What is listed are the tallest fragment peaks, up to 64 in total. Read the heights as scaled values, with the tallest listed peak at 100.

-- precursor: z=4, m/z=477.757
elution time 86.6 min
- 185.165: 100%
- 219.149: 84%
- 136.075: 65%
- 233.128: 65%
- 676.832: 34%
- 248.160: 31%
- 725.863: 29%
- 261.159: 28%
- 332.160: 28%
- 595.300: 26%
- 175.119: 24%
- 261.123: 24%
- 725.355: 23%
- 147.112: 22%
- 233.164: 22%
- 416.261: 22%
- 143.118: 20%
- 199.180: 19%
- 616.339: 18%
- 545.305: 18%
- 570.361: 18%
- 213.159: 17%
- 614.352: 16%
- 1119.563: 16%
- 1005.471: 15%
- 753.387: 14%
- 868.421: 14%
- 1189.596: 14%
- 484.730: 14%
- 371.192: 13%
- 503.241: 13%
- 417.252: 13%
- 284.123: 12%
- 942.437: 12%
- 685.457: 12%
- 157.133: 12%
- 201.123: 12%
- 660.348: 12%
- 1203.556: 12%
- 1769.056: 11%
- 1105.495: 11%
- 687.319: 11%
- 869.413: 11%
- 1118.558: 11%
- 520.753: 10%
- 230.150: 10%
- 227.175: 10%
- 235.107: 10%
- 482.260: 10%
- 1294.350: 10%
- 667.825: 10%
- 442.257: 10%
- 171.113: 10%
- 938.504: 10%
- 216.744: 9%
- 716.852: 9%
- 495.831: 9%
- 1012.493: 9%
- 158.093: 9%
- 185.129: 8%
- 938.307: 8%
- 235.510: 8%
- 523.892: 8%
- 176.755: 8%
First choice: VLFVPYALHDRDAYTK
Conf.: very high
Share of listed intensity explained: 41%
Bonds covered: 11 of 15
Neutral mass: 1906.999 Da
Order taken from the database: V1-L2, F3-V4, R11-D12, A13-Y14
Matched peaks:
| m/z | ion |
|---|---|
| 147.11 | y(1) +K |
| 248.16 | y(2) +T |
| 482.26 | y(4) +AY |
| 753.39 | y(6) +RD |
| 868.42 | y(7) +D |
| 1005.47 | y(8) +H |
| 503.24 | y(8)^2 |
| 1118.56 | y(9) +L |
| 1189.60 | y(10) +A |
| 595.30 | y(10)^2 |
| 676.83 | y(11)^2 +Y |
| 725.36 | y(12)^2 +P |
| 213.16 | b(2) +VL |
| 230.15 | y(2)-H2O |
| 667.83 | y(11)-H2O^2 |
| 716.85 | y(12)-NH3^2 |
| 185.17 | a(2) |
| 332.16 | PYA internal |
| 136.08 | Y immonium |
| 725.86 | y(12)^2 M+1 |

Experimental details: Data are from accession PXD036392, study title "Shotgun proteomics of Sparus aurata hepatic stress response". The biological source of the sample is Sparus aurata. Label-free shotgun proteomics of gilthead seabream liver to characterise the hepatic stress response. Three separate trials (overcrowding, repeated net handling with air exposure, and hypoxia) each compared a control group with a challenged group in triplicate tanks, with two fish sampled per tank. Sample conditions: material: liver; trial: net handling; time: 45 days. The peptides come from proteins digested with trypsin. Instrument used: Q Exactive.